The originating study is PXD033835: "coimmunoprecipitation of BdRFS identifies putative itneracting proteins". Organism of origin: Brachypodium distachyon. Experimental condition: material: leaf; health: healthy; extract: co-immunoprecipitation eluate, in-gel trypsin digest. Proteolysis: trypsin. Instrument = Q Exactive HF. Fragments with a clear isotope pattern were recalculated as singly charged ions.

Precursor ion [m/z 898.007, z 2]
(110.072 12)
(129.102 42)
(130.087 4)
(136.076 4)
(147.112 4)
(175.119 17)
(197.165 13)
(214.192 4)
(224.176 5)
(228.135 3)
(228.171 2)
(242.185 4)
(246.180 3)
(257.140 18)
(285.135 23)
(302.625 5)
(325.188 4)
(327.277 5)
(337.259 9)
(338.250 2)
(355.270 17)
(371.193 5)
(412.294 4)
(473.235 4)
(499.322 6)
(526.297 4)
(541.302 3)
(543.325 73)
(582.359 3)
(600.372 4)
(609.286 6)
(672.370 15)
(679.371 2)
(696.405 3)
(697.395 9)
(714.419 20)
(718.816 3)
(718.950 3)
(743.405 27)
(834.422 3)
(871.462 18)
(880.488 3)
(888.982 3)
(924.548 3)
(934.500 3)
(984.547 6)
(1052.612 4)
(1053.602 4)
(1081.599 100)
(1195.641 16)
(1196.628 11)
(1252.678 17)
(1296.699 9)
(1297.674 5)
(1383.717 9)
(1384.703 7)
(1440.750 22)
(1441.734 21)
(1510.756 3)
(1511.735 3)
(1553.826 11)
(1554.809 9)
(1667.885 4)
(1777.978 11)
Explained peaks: none
Matches: unknown